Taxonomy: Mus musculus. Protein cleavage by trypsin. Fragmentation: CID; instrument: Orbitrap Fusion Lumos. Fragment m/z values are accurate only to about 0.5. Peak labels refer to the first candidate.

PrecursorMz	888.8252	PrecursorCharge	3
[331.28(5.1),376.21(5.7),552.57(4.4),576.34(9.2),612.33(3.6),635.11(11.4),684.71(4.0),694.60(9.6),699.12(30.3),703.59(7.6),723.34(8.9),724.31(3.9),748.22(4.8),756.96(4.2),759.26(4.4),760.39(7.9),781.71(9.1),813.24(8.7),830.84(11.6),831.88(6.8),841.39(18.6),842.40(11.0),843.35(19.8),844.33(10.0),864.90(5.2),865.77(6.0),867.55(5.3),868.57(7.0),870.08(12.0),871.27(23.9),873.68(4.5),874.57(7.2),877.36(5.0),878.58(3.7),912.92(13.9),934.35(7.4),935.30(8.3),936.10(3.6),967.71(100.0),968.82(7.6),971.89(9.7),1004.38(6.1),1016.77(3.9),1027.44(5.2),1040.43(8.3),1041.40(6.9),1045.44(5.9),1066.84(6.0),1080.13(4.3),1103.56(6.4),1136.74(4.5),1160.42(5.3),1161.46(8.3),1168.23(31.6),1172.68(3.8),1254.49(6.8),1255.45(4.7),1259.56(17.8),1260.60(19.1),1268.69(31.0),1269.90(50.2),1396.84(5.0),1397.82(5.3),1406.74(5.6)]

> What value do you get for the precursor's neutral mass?
2663.454 Da, obtained as 3 × (m/z − 1.00728).

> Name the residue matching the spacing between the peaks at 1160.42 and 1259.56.
That is a gap of 99.14, so it matches valine (V) (residue mass 99.07).

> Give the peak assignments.
mz,ion
376.21,y1 +K[TMT6plex]
576.34,y3 +SL
723.34,y4 +F
1040.43,y7 +GLF
1268.69,y9 +PM
635.11,y9^2
781.71,y12^2 +GVH
830.84,y13^2 +V
912.92,y14^2 +Y
612.33,b4
841.39,b7 +GGD
1004.38,b8 +Y
1103.56,b9 +V
1160.42,b10 +G
1259.56,b11 +V
699.12,b12^2 +H
971.89,b17^2
724.31,y4 isotope
842.40,b7 isotope
1041.40,y7 isotope

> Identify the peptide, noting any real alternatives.
[TMT6plex]-TPALGGDYVGVHPMGLFFSLK[TMT6plex]
Match probability: 0.99
Runners-up: -